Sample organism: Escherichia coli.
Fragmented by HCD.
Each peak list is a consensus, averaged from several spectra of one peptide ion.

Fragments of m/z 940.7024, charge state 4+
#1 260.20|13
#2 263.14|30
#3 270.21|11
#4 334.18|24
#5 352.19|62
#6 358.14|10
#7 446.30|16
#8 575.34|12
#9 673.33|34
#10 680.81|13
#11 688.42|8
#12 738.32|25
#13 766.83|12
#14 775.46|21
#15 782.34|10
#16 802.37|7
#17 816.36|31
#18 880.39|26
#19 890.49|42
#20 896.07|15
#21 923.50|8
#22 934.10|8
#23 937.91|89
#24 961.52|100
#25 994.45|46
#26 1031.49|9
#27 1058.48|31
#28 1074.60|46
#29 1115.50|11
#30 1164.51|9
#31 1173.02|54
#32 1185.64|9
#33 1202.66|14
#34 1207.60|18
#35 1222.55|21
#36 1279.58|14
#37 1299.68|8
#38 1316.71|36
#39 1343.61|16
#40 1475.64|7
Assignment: MFNRPNRN[Deamidated]DVDDGVQDIQNDVNQLADSLESVLK, 0.40; MFN[Deamidated]RPNRNDVDDGVQDIQNDVNQLADSLESVLK, 0.30; MFNRPN[Deamidated]RNDVDDGVQDIQNDVNQLADSLESVLK, 0.30
Localization is not certain.
Species: Escherichia coli
Interpreted peaks (top candidate): 260.20: y2+ | 358.14: int. QND | 446.30: y4+ | 575.34: y5+ | 680.81: b11++ | 688.42: y6+ | 738.32: b12++ | 766.83: b13++ | 775.46: y7+ | 782.34: b20+++ | 816.36: b14++ | 880.39: b15++ | 890.49: y8+ | 896.07: b23+++ | 937.91: b16++ | 961.52: y9+ | 994.45: b17++ | 1031.49: b8+ | 1058.48: b18++ | 1074.60: y10+ | 1115.50: b19++ | 1164.51: b20-NH3++ | 1173.02: b20++ | 1185.64: y11-NH3+ | 1202.66: y11+ | 1222.55: b21++ | 1279.58: b22++ | 1299.68: y12-NH3+ | 1316.71: y12+ | 1343.61: b23++ | 1475.64: b12+